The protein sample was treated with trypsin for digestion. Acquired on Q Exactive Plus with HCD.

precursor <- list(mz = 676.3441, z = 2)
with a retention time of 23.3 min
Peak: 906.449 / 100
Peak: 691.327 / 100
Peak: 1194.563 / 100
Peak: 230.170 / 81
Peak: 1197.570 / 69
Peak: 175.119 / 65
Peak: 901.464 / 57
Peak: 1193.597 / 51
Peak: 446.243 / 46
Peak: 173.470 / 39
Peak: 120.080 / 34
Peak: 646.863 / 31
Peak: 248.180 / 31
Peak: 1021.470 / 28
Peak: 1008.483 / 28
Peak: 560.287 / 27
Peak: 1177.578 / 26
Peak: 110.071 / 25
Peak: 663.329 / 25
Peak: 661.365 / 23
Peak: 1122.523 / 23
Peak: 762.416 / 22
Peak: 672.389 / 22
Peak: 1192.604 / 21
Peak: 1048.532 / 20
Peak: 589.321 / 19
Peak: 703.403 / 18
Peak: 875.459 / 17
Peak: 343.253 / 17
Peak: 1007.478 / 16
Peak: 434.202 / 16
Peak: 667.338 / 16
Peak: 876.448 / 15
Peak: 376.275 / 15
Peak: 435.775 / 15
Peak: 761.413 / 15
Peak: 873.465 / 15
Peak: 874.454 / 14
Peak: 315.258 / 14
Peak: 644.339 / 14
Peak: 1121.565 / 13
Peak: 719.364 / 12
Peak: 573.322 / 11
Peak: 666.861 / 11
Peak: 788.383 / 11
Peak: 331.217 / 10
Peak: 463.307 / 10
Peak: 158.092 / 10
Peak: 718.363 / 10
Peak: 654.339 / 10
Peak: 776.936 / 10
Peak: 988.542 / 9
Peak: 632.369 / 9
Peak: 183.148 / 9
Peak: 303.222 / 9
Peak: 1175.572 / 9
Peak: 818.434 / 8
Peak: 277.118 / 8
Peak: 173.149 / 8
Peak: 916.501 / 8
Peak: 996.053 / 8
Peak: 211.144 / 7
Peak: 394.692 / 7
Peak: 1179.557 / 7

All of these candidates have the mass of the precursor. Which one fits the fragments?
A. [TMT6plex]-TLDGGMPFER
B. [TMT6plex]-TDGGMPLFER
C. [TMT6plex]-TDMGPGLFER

Choice B, [TMT6plex]-TDGGMPLFER. The b and y ion matches total 6 for A, 12 for B and 9 for C.

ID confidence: 99%
Peak assignments:
906.449 y(8)+
691.327 b(5)+
230.170 whole tag
175.119 y(1)+
901.464 b(7)+
446.243 b(2)+
120.080 imm F
1021.470 y(9)+
560.287 b(4)+
1177.578 b(9)+
663.329 a(5)+
661.365 y(5)+
1048.532 b(8)+
434.202 y(3)-NH3+
667.338 prec-H2O++
873.465 a(7)+
644.339 y(5)-NH3+
788.383 b(6)+
331.217 b(1)+
158.092 y(1)-NH3+
303.222 a(1)+
Likely also present: [TMT6plex]-LMDEVGLSTR/2 at m/z 675.37, with b(3)+ 589.321, y(6)+ 632.369, b(4)+ 718.363, y(7)+ 761.413, b(6)+ 874.454, y(9)+ 1007.478